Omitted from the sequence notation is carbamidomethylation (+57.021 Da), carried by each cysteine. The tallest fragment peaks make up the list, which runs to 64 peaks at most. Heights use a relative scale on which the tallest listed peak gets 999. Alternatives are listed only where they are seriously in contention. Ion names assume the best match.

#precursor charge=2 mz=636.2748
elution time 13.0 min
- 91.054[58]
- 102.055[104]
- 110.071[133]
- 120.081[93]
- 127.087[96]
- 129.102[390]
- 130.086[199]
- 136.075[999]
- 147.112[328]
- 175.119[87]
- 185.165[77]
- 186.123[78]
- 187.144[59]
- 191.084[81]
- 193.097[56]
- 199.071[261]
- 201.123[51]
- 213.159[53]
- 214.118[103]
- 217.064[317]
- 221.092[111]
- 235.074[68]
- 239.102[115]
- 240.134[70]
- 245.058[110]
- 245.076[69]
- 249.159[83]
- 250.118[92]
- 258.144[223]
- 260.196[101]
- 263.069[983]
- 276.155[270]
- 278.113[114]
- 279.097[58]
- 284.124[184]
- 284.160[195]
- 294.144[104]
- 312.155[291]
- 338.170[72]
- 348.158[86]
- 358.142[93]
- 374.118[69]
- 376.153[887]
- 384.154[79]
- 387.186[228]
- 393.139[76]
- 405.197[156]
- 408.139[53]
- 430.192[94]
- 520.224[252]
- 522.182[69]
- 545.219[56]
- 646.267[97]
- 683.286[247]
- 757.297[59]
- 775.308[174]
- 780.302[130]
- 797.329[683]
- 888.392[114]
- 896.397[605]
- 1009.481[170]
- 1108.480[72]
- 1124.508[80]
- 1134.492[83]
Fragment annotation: imm(Y) = 136.075, b2 = 263.069, b3 = 376.153, y6 = 797.329, y7 = 896.397, y1-H2O = 129.102, y1 = 147.112, b3-CH4SO = 312.155, y2 = 276.155, b2-CH4SO = 199.071, y4 = 520.224, y5 = 683.286, y3-H2O = 387.186, y2-H2O = 258.144, y1-NH3 = 130.086, y8 = 1009.481, y3 = 405.197, y6-NH3 = 780.302, internal NY = 278.113, b2-H2O = 245.058, imm(E) = 102.055, internal VN = 214.118, b3-H2O = 358.142, internal NY-CO = 250.118, a3 = 348.158, y9 = 1124.508, internal VN-CO = 186.123, internal LV-CO = 185.165, internal NYD = 393.139, internal DEE = 374.118, internal DE = 245.076, internal NYDE = 522.182, a2 = 235.074, internal YD = 279.097, internal LV = 213.159, internal YDE = 408.139
Interpretation: M[Oxidation]DLVNYDEEK (0.99)
Chemical formula: C53H82N12O22S | Share of listed intensity explained: 75% | Bonds covered: 9 of 9 | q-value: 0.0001 | From protein: Elongation factor 1-alpha (tuf, O27132) | Taxon: Methanothermobacter thermautotrophicus

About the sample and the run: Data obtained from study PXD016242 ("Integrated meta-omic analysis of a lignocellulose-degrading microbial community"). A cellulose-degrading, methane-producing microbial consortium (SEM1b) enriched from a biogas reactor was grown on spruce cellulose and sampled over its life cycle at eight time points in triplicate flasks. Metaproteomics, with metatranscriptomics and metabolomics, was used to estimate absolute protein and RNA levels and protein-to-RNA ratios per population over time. Conditions of this sample: organism: SEM1b microbial consortium (Ruminiclostridium thermocellum, Coprothermobacter proteolyticus, Methanothermobacter thermautotrophicus and others); material: cells from culture; medium: spruce cellulose medium; time: 18 h. Peptides were generated by digestion with trypsin. Acquisition: HCD on Q Exactive.